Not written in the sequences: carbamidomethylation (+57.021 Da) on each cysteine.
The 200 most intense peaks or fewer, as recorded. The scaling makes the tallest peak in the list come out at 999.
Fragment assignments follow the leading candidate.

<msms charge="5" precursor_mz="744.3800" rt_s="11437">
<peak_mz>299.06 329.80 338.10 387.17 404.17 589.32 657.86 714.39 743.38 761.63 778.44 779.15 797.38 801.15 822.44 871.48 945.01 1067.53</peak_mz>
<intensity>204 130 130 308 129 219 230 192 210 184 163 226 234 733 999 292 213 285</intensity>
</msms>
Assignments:
  589.32 y10(2+)
  657.86 y11(2+)
  714.39 y12(2+)
  778.44 y13(2+)
  871.48 y15(2+)
  945.01 y16(2+)
  1067.53 y28(3+)
  387.17 b3-H2O
Putative peptide: EQFISAIAHLMQTDDEFVSQIHQAYVSALNRR
Chance of being right: 60%
Neutral mass: 3716.864 Da

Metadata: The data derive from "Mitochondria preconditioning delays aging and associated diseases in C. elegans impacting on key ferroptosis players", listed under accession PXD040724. The specimen is from Caenorhabditis elegans. Recorded for this sample: material: whole worms; extract: tryptic digest of worm lysate. The digest was prepared with trypsin. MS instrument: Q Exactive.